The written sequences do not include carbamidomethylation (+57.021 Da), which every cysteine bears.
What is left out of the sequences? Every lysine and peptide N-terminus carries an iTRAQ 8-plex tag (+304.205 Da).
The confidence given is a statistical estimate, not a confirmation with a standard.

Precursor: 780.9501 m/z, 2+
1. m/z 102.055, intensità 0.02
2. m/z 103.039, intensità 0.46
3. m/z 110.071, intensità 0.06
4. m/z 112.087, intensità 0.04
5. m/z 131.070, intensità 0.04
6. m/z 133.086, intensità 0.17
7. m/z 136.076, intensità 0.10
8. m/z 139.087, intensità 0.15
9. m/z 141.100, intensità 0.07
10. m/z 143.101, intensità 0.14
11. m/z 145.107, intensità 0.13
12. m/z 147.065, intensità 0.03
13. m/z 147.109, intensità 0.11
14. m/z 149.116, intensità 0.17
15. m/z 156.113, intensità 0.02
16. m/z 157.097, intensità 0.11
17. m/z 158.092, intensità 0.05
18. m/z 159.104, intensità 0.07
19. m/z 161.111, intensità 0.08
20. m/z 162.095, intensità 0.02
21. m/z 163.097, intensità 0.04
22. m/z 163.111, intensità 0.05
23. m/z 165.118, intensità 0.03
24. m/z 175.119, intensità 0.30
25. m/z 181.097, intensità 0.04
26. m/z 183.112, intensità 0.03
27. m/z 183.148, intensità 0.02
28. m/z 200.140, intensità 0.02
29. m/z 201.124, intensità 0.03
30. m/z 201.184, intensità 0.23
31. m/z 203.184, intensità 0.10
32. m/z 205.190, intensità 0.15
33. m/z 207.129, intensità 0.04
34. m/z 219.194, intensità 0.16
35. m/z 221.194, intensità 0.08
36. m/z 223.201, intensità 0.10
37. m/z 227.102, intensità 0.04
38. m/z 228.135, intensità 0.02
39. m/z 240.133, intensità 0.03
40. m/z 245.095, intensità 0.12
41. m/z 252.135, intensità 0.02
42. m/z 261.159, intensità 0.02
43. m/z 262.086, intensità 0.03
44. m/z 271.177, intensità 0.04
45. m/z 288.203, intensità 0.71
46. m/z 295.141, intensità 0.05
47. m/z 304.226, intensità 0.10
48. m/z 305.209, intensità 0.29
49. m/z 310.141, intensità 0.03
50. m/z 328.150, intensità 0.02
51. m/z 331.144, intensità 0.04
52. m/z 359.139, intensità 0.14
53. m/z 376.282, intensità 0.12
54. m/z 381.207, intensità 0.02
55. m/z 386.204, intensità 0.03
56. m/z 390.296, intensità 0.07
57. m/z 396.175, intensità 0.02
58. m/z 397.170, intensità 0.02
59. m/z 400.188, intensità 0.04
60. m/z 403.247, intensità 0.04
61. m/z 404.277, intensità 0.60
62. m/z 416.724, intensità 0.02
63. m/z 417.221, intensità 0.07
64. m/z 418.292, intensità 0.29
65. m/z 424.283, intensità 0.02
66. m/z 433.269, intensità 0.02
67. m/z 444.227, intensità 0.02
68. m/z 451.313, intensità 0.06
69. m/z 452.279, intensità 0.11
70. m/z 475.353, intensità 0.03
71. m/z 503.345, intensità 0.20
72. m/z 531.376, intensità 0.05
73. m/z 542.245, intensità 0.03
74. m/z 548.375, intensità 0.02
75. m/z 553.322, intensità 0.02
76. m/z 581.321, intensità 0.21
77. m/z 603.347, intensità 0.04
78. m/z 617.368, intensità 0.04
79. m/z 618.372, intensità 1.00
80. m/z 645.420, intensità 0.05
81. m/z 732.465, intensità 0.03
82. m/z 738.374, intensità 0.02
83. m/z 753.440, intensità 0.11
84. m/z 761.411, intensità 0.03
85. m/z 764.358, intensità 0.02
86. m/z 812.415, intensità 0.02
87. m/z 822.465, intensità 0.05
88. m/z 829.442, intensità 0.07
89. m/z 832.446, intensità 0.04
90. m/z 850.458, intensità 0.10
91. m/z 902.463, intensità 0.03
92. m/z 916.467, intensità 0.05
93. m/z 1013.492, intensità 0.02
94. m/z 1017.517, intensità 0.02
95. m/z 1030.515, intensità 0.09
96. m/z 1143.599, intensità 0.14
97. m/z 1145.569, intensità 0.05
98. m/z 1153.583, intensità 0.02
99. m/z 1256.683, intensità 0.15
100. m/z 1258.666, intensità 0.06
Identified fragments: 175.119 y1 | 288.203 y2 | 603.347 y5 | 829.442 y7 | 916.467 y8 | 1030.515 y9 | 1143.599 y10 | 418.292 b1 | 531.376 b2 | 645.420 b3 | 732.465 b4 | 158.092 y1-NH3 | 271.177 y2-NH3 | 386.204 y3-NH3 | 812.415 y7-NH3 | 1013.492 y9-NH3 | 1256.683 b9-NH3 | 390.296 a1 | 310.141 internal PET-H2O | 328.150 internal PET | 542.245 internal PETVD | 102.055 immonium E | 112.087 immonium R-NH3
Sequence: IINSPETVDLR (99%)
Modifications: only the fixed ones
Matched intensity: 25%
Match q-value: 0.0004
Species: Phaeodactylum tricornutum

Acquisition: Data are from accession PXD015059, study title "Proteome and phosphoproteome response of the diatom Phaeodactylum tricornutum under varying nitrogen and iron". Origin (species): Phaeodactylum tricornutum. Sample conditions: material: cells. The peptides come from proteins digested with trypsin. Instrument for these spectra: LTQ Orbitrap Velos.